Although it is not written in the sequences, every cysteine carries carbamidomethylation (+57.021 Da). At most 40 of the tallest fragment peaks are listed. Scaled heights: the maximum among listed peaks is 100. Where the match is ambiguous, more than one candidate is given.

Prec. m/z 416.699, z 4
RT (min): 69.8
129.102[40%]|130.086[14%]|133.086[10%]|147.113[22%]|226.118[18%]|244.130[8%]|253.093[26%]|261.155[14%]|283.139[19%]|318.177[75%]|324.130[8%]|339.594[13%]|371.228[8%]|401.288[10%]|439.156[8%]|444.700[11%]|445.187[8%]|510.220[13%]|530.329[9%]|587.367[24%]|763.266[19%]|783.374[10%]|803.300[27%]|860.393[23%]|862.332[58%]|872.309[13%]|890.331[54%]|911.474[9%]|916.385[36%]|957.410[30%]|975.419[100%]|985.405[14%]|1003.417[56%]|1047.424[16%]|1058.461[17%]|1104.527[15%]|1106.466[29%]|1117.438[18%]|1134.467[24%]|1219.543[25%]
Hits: {"DHADSNIVIMLVGNK with a calcium ion in place of two protons (+37.947 Da) (unlocalised)": 0.90}
Observed mass: 1662.767 Da
Labelled peaks: 129.102 = y_1-H2O | 130.086 = y_1-NH3 | 147.113 = y_1 | 244.130 = y_2-NH3 | 253.093 = b_2 | 261.155 = y_2 | 318.177 = y_3 | 324.130 = b_3 | 339.594 = b_6^2 | 530.329 = y_5 | 862.332 = a_8 | 890.331 = b_8 | 975.419 = a_9 | 985.405 = b_9-H2O | 1003.417 = b_9 | 1106.466 = a_10 | 1117.438 = b_10-NH3 | 1134.467 = b_10

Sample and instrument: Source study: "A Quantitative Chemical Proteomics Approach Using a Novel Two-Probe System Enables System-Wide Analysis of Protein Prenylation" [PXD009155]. The study's record names Homo sapiens and Mus musculus. The digestion used trypsin. The experiment used Q Exactive as its mass spectrometer.